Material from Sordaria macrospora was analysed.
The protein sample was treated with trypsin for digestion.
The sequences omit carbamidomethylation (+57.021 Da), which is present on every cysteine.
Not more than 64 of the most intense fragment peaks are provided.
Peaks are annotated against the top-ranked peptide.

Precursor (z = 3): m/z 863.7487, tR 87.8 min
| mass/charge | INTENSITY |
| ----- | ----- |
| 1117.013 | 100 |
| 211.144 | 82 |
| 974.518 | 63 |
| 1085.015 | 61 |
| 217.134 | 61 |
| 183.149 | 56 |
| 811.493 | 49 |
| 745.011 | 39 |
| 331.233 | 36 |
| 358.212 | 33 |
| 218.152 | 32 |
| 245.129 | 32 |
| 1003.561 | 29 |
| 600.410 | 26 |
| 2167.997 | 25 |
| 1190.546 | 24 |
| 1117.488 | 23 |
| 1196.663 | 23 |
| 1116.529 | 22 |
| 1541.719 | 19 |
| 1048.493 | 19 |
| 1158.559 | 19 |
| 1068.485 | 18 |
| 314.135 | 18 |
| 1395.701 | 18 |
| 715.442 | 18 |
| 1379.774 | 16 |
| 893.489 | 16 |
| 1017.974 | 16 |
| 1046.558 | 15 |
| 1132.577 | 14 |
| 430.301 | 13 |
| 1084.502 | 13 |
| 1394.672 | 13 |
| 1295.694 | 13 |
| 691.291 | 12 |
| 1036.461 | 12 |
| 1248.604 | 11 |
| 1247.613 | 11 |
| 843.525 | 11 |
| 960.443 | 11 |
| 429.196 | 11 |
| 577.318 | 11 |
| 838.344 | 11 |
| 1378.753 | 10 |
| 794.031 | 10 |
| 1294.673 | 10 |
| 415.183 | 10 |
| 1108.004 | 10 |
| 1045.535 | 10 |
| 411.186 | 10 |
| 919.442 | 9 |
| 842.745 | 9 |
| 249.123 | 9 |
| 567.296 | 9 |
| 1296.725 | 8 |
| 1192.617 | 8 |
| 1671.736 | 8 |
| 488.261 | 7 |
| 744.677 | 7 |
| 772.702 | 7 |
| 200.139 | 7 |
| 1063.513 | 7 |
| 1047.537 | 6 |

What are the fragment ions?
y2+ +AK 218.15
y3+ +L 331.23
y4+ +V 430.30
y6+ +GL 600.41
y7+ +D 715.44
y8+ +K 843.53
y9+ +C 1003.56
y11+ +DE 1247.61
y12+ +F 1394.67
y13+ +M[Oxidation] 1541.72
y19++ 1116.53
y19+++ 744.68
b2+ +LP 211.14
b3+ +F 358.21
b8+ 919.44
b9+ +E 1048.49
y2-H2O+ 200.14
y19-NH3++ 1108.00
a2+ 183.15
PTD internal 314.14
PTDT internal 415.18
PTDTFE internal 691.29

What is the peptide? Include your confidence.
* LPFPTDTFEM[Oxidation]FDECKDGLVLAK	very high